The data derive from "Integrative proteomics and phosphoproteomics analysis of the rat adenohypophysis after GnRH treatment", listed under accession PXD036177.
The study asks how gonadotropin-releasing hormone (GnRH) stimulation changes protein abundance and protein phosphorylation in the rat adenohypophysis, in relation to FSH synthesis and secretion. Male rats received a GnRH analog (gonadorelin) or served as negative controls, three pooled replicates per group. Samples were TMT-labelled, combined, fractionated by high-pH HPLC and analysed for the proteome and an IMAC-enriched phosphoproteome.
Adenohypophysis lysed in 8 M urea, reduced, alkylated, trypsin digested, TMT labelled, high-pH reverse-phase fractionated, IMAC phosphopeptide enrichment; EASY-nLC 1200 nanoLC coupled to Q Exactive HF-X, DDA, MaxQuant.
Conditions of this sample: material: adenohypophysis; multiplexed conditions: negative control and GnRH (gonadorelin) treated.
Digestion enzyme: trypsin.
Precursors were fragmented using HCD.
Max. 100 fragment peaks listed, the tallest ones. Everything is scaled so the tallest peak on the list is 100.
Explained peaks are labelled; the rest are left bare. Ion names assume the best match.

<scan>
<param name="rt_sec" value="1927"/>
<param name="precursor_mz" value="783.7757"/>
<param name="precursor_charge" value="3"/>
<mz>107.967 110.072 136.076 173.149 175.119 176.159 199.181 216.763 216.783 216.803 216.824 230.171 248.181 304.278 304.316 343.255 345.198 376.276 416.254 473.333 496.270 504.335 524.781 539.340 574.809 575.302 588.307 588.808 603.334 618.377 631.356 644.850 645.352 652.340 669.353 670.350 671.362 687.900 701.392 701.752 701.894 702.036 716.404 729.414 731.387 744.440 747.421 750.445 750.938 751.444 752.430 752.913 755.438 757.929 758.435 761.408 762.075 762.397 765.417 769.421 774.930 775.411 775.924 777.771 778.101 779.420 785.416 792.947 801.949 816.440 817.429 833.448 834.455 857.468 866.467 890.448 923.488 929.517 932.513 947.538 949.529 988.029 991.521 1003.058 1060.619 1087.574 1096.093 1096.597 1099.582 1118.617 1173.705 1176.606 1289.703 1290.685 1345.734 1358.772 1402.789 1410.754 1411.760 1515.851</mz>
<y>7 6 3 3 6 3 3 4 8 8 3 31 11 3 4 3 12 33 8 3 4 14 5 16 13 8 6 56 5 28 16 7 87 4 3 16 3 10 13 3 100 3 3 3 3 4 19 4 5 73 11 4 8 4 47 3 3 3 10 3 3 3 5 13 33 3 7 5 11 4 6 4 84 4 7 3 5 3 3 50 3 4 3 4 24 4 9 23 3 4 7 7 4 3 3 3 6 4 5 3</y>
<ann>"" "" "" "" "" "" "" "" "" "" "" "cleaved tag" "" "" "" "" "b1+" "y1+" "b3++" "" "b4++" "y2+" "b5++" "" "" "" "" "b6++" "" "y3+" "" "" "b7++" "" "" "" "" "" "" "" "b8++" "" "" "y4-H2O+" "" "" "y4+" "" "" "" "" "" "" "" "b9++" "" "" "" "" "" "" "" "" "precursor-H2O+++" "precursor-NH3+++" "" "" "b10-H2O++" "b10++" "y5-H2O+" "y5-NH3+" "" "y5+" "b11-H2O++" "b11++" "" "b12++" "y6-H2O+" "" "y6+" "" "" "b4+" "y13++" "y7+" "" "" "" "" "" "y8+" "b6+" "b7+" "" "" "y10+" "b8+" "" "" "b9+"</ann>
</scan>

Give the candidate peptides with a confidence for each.
[+229.1629]-DK[+229.1629]EC[+57.0215]GQLLISENQK[+229.1629] [0.99]

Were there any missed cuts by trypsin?
Missed after K2; count 1.